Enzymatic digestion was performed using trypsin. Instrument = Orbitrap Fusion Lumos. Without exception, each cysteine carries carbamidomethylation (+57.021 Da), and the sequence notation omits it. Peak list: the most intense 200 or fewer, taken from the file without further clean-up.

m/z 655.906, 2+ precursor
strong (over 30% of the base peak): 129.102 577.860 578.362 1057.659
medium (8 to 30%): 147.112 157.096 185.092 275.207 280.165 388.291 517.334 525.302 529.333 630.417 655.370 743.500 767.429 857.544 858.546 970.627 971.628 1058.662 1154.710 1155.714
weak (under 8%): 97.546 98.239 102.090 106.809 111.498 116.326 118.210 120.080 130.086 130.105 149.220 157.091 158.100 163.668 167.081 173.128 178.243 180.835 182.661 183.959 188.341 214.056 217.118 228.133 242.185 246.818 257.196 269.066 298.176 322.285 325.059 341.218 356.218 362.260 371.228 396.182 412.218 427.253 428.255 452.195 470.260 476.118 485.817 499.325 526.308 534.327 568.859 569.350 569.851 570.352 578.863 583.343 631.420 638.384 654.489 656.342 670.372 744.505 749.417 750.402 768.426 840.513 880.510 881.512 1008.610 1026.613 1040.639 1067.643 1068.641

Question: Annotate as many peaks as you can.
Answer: a2 at 129.102, y1-NH3 at 130.086, a2 isotope at 130.105, y1 at 147.112, b2 at 157.096, b2 isotope at 158.100, PS-H2O internal at 167.081, PS internal at 185.092, IN internal at 228.133, IK internal at 242.185, y2-H2O at 257.196, y2 at 275.207, PSI-H2O internal at 280.165, PSI internal at 298.176, INL internal at 341.218, LIE internal at 356.218, EIK internal at 371.228, y3 at 388.291, PSIN internal at 412.218, NLIE internal at 470.260, y8^2 at 485.817, y4-H2O at 499.325, y4 at 517.334, PSINL internal at 525.302, PSINL internal isotope at 526.308, y9^2 at 529.333, y10-H2O^2 at 568.859, y10-NH3^2 at 569.350, y10-NH3^2 isotope at 569.851, y10-NH3^2 2nd isotope at 570.352, y10^2 at 577.860, y10^2 isotope at 578.362, y10^2 2nd isotope at 578.863, y5 at 630.417, y5 isotope at 631.420, PSINLI internal at 638.384, y6 at 743.500, y6 isotope at 744.505, y7-NH3 at 840.513, y7 at 857.544, y7 isotope at 858.546, y8 at 970.627, y8 isotope at 971.628, y9-NH3 at 1040.639, y9 at 1057.659, y9 isotope at 1058.662, y10 at 1154.710, y10 isotope at 1155.714

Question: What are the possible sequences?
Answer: {"GVPSINLIEIKK": "99%"}

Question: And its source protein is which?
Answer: Chitobiase (CLI71_09200, A0A2A6EEB1), residues 400 to 411 (other genes whose proteins hold it: 1).